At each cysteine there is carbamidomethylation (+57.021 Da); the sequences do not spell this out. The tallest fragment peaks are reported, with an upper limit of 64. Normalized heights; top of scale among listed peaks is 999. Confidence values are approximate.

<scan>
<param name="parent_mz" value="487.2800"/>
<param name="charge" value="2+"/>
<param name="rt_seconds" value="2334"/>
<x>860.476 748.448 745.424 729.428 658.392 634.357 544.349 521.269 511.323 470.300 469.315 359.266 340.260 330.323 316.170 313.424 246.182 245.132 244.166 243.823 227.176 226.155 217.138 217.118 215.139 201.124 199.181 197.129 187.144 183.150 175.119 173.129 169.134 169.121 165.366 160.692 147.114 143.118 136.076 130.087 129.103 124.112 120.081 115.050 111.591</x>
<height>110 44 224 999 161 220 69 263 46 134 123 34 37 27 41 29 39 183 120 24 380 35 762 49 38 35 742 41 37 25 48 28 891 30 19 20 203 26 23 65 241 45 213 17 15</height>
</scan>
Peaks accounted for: 129.103: y1-H2O, 130.087: y1-NH3, 147.114: y1, 217.138: a2, 244.166: y4^2, 245.132: b2, 246.182: y2, 316.170: b3, 359.266: y3, 469.315: y4-H2O, 470.300: y4-NH3, 544.349: y5, 658.392: y6, 729.428: y7, 860.476: y8
Interpretation: LMANGQLVK
Assignment confidence: almost certain
Molecular formula: C42H76N12O12S
Calculated monoisotopic mass: 972.5426 Da
Mass error: +2.9 ppm
Matched intensity: 47%
Backbone bonds with an ion: 8 of 8
Precursor neutral mass: 972.545 Da

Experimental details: The specimen is from Homo sapiens. Which fragmentation method? HCD.